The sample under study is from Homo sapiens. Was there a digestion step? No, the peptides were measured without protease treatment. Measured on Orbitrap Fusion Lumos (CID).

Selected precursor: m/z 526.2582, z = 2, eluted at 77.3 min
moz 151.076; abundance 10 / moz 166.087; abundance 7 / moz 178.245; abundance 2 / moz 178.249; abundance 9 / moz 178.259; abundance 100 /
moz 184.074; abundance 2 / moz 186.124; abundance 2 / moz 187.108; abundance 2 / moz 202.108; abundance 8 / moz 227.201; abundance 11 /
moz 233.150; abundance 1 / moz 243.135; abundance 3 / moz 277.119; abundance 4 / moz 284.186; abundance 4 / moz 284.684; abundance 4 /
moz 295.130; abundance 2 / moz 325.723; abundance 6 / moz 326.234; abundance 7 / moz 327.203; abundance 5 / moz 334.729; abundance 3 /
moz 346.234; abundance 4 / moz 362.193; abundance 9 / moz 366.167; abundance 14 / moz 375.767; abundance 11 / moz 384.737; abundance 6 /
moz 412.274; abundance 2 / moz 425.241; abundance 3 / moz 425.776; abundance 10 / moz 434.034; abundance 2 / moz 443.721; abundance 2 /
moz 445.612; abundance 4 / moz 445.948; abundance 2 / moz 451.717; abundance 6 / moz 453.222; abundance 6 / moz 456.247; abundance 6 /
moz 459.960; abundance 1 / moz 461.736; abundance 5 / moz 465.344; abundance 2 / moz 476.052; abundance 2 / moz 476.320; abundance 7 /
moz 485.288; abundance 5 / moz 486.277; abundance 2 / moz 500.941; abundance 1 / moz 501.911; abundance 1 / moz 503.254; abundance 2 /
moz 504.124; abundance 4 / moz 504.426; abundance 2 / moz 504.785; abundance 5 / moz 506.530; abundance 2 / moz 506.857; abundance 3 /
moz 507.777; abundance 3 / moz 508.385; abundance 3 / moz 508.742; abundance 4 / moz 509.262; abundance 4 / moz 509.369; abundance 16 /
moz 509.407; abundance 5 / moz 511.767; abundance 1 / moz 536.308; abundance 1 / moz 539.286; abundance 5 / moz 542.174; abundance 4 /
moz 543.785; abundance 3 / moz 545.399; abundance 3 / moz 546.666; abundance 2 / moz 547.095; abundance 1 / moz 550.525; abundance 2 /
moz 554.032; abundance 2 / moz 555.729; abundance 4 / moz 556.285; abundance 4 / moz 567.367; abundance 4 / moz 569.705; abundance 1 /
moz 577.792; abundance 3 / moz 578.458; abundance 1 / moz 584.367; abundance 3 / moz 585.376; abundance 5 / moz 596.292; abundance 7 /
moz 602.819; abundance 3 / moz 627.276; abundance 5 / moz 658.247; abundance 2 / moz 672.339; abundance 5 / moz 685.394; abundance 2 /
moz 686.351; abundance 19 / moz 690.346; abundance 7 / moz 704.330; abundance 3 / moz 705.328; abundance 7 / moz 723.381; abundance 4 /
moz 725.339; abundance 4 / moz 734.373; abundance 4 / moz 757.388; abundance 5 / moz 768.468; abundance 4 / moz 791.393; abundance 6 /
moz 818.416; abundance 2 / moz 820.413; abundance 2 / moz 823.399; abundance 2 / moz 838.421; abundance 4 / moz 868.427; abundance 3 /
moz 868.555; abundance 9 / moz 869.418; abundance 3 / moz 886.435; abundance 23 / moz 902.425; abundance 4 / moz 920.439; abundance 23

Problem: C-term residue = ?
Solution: Phenylalanine, written F.

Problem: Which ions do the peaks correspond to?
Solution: y1 = 166.087 | y2 = 295.130 | y3 = 366.167 | y5 = 627.276 | y7 = 823.399 | b4 = 425.241 | b5 = 539.286 | b6 = 686.351 | b7 = 757.388 | b8 = 886.435 | y2-H2O = 277.119 | b8-H2O = 868.427

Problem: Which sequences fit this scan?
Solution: EVPVNFAEF
Estimated confidence: 99%
Not ruled out: -
Likely also present: NVIESFTEL (2+, m/z 526.27): b3 = 327.203 | y3 = 362.193 | b4 = 456.247 | y4 = 509.262 | y5 = 596.292 | b6 = 690.346 | y6 = 725.339 | b7 = 791.393 | y7 = 838.421 | b8 = 920.439